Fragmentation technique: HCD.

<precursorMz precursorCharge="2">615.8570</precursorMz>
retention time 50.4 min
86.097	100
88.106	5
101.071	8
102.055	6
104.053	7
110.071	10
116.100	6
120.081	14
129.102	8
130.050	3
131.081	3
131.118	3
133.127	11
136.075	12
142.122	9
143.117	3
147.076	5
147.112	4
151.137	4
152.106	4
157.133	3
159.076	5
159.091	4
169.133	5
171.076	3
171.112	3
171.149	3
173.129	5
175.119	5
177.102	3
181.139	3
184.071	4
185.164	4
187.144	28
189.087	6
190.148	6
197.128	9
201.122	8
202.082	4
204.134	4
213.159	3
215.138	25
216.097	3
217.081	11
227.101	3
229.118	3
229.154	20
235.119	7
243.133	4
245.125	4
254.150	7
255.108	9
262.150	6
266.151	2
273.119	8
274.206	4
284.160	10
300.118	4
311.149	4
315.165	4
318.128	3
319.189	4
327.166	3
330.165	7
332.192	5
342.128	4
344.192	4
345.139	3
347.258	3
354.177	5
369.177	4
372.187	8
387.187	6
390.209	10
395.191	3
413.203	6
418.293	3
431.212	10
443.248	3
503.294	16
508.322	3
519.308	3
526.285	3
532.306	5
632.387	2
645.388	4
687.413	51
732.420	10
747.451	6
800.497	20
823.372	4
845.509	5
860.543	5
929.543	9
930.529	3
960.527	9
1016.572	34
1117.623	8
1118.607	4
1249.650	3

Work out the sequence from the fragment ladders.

In neutral form, the 2+ precursor at m/z 615.8570 has a mass of 1229.699 Da.

y ladder, starting at 19.018 for water plus a proton, read from the C-terminus:
y1 175.119: +156.101 = R
y2 262.150: +87.031 = S
y3 390.209: +128.059 = Q
y4 503.294: +113.085 = L/I
y6 687.413: +184.119 = a gap, perhaps A + L/I
y7 800.497: +113.084 = L/I
y8 929.543: +129.046 = E
y9 1016.572: +87.029 = S
y10 1117.623: +101.051 = T
Remainder from the last y ion to MH+: 113.08 = L/I

b series | from N-terminus | start H+ (1.007):
b2 215.138: +214.131 = a gap, perhaps L/I + T
b4 431.212: +216.074 = a gap, perhaps D + T, or E + S

These singly charged ions give only part of the sequence: LTSEL(184.119 Da)LQSR. I and L are not distinguished.

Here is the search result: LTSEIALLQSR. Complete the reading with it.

The gap of 184.119 is AL, calculated 184.121.
Its calculated mass is 1229.698 Da, and the precursor gives 1229.699.

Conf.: firm
Fragment matches: 175.119 is y1; 262.150 is y2; 390.209 is y3; 503.294 is y4; 687.413 is y6; 800.497 is y7; 929.543 is y8; 1016.572 is y9; 1117.623 is y10; 215.138 is b2; 431.212 is b4; 245.125 is y2-17; 197.128 is b2-18; 284.160 is b3-18; 413.203 is b4-18; 526.285 is b5-18; 187.144 is a2; 171.076 is int. TS-18; 189.087 is int. TS; 216.097 is int. QS; 217.081 is int. SE; 243.133 is int. EI; 300.118 is int. TSE-18; 318.128 is int. TSE; 330.165 is int. SEI; 86.097 is imm(L/I); 101.071 is imm(Q); 102.055 is imm(E)